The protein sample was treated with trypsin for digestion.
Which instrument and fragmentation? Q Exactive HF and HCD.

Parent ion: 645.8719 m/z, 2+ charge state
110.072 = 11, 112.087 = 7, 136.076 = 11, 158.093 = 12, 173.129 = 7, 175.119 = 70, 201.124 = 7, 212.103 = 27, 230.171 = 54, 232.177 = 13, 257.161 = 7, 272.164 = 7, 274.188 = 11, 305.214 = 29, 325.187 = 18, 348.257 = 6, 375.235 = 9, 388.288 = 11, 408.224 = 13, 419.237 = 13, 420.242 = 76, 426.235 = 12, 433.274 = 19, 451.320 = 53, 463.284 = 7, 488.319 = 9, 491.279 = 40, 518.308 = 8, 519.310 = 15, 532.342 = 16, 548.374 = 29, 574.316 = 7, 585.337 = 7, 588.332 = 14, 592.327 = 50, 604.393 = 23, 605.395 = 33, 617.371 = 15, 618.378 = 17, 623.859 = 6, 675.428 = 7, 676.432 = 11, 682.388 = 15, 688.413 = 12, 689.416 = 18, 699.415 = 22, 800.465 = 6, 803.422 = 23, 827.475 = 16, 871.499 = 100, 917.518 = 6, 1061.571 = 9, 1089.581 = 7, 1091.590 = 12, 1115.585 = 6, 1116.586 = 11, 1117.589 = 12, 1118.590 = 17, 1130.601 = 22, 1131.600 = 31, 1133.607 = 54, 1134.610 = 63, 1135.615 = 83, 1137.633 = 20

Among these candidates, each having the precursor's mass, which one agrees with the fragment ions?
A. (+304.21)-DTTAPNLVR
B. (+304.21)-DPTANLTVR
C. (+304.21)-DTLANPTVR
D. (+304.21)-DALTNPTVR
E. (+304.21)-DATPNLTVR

Answer: E

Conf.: high, 99%
Marked peaks: y1 (175.119) | y2 (274.188) | y3 (375.235) | y4 (488.319) | y6 (699.415) | y7 (800.465) | y8 (871.499) | b1 (420.242) | b2 (491.279) | b3 (592.327) | b5 (803.422) | y1-NH3 (158.093) | y2-NH3 (257.161) | y5-NH3 (585.337) | y6-NH3 (682.388) | b3-H2O (574.316) | a2 (463.284) | int PNL (325.187) | int TPNL (426.235) | imm(R-NH3) (112.087) | tag ion (305.214)